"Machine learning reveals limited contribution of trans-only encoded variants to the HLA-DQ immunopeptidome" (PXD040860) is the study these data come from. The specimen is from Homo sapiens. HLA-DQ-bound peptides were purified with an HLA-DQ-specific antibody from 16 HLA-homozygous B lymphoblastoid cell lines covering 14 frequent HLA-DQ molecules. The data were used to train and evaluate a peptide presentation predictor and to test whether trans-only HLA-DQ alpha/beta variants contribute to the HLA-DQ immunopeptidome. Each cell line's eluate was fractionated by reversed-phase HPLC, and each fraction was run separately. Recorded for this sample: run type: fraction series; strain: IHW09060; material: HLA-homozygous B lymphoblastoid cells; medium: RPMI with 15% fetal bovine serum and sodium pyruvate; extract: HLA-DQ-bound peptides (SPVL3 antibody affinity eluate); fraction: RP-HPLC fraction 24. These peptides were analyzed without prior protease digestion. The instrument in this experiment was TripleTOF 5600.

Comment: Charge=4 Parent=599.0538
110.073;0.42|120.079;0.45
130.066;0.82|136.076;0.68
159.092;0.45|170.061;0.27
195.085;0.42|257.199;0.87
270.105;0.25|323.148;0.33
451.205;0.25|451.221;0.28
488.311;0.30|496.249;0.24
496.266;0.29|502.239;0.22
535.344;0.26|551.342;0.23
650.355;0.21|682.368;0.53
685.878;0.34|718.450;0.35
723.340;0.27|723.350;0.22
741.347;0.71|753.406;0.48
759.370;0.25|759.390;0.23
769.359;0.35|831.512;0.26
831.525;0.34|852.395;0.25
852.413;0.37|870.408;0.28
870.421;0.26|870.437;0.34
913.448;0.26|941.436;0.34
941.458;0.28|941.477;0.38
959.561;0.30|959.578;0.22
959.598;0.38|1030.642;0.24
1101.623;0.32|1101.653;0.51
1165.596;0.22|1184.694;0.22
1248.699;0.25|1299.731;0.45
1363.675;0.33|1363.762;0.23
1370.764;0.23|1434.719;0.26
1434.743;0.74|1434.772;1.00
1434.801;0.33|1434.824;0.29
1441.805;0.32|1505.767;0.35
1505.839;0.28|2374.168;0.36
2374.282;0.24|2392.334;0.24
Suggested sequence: EDLRSWTAADM(+15.99)AAQITKRKW
Confidence: 90%
Chemical formula: C104H165N31O32S | Monoisotopic mass: 2392.1958 Da | Precursor mass error: -4.0 ppm | Backbone bonds with an ion: 9 of 19 | Neutral mass: 2392.186 Da | Order not shown by the fragments: E1-T7, T16-W20
Marked peaks:
159.092,immonium W
496.249,b4-H2O
551.342,y9²⁺
682.368,y11²⁺
718.450,y5
753.406,y13²⁺
769.359,b6-H2O
831.525,y6
870.408,b7-H2O
941.458,b8-H2O
959.578,y7
1030.642,y8
1101.653,y9
1184.694,y10-CH4SO
1248.699,y10
1299.731,y11-CH4SO
1363.675,y11
1370.764,y12-CH4SO
1434.743,y12
1441.805,y13-CH4SO
1505.767,y13